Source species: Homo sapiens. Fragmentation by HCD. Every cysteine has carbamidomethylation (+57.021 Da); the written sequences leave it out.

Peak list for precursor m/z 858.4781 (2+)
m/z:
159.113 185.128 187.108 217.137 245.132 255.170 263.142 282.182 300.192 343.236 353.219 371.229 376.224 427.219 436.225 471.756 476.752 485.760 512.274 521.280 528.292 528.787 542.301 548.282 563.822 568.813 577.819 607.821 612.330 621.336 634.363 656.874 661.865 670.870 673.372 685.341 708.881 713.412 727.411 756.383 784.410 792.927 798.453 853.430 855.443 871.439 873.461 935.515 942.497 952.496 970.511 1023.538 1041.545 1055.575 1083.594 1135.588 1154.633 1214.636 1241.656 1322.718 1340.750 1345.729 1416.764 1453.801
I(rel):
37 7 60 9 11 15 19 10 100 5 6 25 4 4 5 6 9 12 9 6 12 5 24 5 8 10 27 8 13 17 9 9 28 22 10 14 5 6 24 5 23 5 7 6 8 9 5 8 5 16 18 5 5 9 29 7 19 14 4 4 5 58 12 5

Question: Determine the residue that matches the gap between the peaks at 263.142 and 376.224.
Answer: The match is leucine or isoleucine (L/I): gap 113.082, residue mass 113.084.

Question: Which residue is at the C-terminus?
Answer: Leucine or isoleucine (L/I).

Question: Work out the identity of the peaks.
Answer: y2 (263.142), y3 (376.224), y7 (798.453), y8 (935.515), y10 (1135.588), y12 (1345.729), y12++ (673.372), y13 (1416.764), y13++ (708.881), b2 (187.108), b3 (300.192), b4 (371.229), b10 (1055.575), b10++ (528.292), b11 (1154.633), b11++ (577.819), b12 (1241.656), b12++ (621.336), b13 (1340.750), b13++ (670.870), b14 (1453.801), b14++ (727.411), b15++ (792.927), y2-H2O (245.132), b3-H2O (282.182), b4-H2O (353.219), b11-H2O++ (568.813), b12-H2O++ (612.330), b13-H2O (1322.718), b13-H2O++ (661.865), a2 (159.113), a4 (343.236), IA internal (185.128), PLAEH internal (548.282), PLAEHH internal (685.341)

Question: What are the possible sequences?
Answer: {"SVIAPLAEHHVSVLML": 0.99}

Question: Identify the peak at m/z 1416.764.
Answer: You are looking at y13 at m/z 1416.764, which corresponds to the last 13 residues (APLAEHHVSVLML), charge 1+.